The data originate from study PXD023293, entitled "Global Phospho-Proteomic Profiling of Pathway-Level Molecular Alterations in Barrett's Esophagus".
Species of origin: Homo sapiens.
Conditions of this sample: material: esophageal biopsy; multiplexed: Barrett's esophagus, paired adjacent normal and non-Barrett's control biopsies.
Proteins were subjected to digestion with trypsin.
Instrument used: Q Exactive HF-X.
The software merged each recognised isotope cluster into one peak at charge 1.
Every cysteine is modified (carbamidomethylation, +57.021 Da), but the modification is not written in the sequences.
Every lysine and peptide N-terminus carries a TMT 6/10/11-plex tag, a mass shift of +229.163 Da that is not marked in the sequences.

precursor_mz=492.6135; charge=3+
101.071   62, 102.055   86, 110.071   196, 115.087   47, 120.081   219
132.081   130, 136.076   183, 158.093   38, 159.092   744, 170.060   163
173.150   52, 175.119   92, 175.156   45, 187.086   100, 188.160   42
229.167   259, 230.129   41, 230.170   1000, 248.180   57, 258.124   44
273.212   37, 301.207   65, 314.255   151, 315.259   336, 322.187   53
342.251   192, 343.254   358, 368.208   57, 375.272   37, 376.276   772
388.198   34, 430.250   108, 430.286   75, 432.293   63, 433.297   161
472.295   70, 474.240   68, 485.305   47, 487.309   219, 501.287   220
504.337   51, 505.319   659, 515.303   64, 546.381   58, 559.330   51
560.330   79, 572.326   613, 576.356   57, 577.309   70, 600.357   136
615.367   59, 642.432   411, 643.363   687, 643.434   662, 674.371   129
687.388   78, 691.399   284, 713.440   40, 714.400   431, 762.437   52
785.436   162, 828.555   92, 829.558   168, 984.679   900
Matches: {"AEAAAAAWEK": "very high"}
Calculated monoisotopic mass: 1474.8186 Da | Error: +0.1 ppm | Cleavages seen: 9 of 9 | Protein: Ankyrin repeat domain-containing protein 35 (ANKRD35, Q8N283) | Residues: 527-536 | Protein's organism: Homo sapiens
Fragment matches: Imm-E = 102.055; Imm-W = 159.092; internal AW-CO = 230.129; cleaved tag = 230.170; internal AW = 258.124; a1 = 273.212; b1 = 301.207; y1 = 376.276; b2 = 430.250; y2-H2O = 487.309; b3 = 501.287; y2 = 505.319; b4 = 572.326; a5 = 615.367; b5 = 643.363; y3-NH3 = 674.371; y3 = 691.399; b6 = 714.400; y4 = 762.437; b7 = 785.436